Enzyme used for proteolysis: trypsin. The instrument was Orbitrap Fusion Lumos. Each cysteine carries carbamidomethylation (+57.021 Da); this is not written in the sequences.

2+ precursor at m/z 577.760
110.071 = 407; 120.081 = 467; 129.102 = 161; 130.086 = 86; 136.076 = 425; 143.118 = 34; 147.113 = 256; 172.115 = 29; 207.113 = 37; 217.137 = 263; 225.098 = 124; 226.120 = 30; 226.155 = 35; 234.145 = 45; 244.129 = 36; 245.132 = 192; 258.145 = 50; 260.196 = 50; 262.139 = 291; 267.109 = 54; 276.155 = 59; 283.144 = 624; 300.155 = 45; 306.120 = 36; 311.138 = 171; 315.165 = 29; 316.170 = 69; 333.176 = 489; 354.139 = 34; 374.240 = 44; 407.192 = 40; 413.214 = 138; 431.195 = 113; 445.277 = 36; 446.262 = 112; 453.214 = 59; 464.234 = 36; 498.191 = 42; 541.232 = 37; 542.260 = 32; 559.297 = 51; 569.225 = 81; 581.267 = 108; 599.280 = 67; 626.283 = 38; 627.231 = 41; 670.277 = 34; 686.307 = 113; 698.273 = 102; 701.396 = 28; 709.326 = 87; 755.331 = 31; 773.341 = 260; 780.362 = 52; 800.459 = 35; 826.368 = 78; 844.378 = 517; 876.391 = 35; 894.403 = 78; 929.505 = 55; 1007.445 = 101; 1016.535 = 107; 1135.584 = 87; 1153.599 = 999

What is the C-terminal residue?
That is lysine (K).

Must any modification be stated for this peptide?
No modifications to list.

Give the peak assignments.
110.071 H immonium
120.081 F immonium
129.102 y1-18
130.086 y1-17
136.076 Y immonium
147.113 y1
258.145 y2-18
267.109 int EH
276.155 y2
283.144 a2
311.138 b2
413.214 y3
542.260 y4
581.267 y5-18
599.280 y5
686.307 y6
755.331 y7-18
773.341 y7
826.368 y8-18
844.378 y8
1007.445 y9

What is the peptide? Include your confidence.
FYASSGEHEK
Match confidence: 99%
Runners-up: n/a

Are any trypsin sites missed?
Missed cleavages: none.